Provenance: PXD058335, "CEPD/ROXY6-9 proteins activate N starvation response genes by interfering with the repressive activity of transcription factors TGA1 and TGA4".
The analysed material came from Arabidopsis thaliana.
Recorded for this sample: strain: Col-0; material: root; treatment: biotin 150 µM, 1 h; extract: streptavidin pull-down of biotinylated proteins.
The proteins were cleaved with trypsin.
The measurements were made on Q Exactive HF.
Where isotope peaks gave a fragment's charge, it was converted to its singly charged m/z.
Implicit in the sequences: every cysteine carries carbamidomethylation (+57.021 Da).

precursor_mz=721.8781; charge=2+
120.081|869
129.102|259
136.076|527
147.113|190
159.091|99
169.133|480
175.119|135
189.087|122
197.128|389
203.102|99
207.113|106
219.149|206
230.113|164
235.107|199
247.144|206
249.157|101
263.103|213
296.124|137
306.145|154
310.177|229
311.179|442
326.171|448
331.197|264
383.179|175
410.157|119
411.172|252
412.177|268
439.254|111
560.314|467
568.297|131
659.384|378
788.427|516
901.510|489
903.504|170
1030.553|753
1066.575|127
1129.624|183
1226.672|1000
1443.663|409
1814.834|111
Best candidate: DTPVELEVGQSLR (0.99)
PTMs: none
Formula: C61H103N17O23
Precursor mass error: +0.3 ppm
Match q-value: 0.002
Ion assignments:
175.119 y1
189.087 a2
296.124 b3-H2O
326.171 internal PVE
439.254 internal PVEL
560.314 y5
568.297 internal PVELE
659.384 y6
788.427 y7
901.510 y8
1030.553 y9
1129.624 y10
1226.672 y11